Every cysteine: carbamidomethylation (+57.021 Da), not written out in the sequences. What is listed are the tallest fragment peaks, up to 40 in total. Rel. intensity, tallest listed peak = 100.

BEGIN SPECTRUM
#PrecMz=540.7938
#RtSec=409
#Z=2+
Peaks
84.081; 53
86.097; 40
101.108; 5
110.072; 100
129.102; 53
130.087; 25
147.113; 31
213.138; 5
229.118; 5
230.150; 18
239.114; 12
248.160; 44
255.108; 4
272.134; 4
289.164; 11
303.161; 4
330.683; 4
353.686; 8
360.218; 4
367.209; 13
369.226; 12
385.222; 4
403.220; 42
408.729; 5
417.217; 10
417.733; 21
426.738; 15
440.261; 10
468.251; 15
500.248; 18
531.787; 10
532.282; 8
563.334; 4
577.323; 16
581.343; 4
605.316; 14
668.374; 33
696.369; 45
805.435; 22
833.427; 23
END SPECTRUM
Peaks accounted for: 147.113 -> y1; 248.160 -> y2; 385.222 -> y3; 581.343 -> y5; 369.226 -> y6^2; 426.738 -> y7^2; 229.118 -> b2; 500.248 -> b4; 696.369 -> b6; 833.427 -> b7; 417.217 -> b7^2; 129.102 -> y1-18; 130.087 -> y1-17; 230.150 -> y2-18; 367.209 -> y3-18; 563.334 -> y5-18; 360.218 -> y6-18^2; 417.733 -> y7-18^2; 668.374 -> a6; 805.435 -> a7; 531.787 -> parent-18^2; 532.282 -> parent-17^2; 239.114 -> HT internal; 272.134 -> DR internal; 84.081 -> immonium K-17; 86.097 -> immonium L/I; 101.108 -> immonium K; 110.072 -> immonium H
Peptide call: IDDRPVHTK (confidence 0.99)
Modified residues: none
Elemental formula: C46H77N15O15
Calculated mass: 1079.5724 Da
Precursor mass error: +0.6 ppm
Intensity explained: 82%
Bonds covered: 6 of 8
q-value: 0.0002
Neutral mass: 1079.573 Da

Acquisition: The sample was prepared from Hyphomicrobium sp. MC8b. The sample: strain: MC8b; material: cells; medium: mineral minimal medium; time: exponential phase; genome: PRJEB40967. Digestion of the proteins employed trypsin. Instrument | Q Exactive HF.